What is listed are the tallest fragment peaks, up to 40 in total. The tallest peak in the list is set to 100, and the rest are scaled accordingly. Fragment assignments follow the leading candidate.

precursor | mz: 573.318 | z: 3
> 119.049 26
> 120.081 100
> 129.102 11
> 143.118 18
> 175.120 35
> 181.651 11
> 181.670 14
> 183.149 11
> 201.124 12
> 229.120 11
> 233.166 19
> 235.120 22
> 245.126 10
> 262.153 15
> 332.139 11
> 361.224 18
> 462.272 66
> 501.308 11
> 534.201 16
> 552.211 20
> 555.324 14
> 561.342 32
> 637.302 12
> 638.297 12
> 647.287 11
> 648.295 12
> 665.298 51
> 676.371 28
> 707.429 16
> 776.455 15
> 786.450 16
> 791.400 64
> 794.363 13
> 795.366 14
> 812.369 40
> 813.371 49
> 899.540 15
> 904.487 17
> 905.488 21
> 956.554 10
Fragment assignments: y4 (501.31); y7 +VAD (786.45); y9 +AV (956.55); y1-18 (129.10); a2 (143.12); imm F (120.08)
Peptide: GLFLTTEAVVADKPEK
Estimated probability: 45%
Could also be: none close
Neutral mass: 1716.932 Da

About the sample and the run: Source organism: Mycobacterium tuberculosis H37Rv. Protease: trypsin. Run on Orbitrap Eclipse.